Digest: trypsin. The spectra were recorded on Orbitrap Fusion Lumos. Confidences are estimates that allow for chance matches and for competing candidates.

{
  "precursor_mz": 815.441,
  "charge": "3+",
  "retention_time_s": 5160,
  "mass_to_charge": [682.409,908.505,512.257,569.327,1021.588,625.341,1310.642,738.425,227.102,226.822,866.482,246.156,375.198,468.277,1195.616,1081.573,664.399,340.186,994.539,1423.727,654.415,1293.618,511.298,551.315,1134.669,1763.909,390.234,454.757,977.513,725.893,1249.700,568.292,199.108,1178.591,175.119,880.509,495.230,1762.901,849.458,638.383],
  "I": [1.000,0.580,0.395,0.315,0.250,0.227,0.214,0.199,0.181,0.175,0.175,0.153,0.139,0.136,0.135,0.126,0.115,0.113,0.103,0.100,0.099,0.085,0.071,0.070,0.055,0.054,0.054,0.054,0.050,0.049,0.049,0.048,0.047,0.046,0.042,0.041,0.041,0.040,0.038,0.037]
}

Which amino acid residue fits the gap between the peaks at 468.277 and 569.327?
The gap comes to 101.050. The residue that fits is threonine (T), residue mass 101.048.

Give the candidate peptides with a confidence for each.
[+304.2071]-YTLPELLDNSQQLIHEAR
Chance of being right: 99%

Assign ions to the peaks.
175.119,y1
199.108,int. PE-CO
227.102,int. PE
246.156,y2
340.186,int. LPE
375.198,y3
468.277,b1
495.230,y4-NH3
512.257,y4
551.315,b2-H2O
569.327,b2
625.341,y5
654.415,a3
664.399,b3-H2O
682.409,b3
738.425,y6
849.458,y7-NH3
866.482,y7
880.509,a5
908.505,b5
977.513,y8-NH3
994.539,y8
1021.588,b6
1081.573,y9
1134.669,b7
1178.591,y10-NH3
1195.616,y10
1249.700,b8
1293.618,y11-NH3
1310.642,y11
1423.727,y12
1762.901,y15
1763.909,y15+i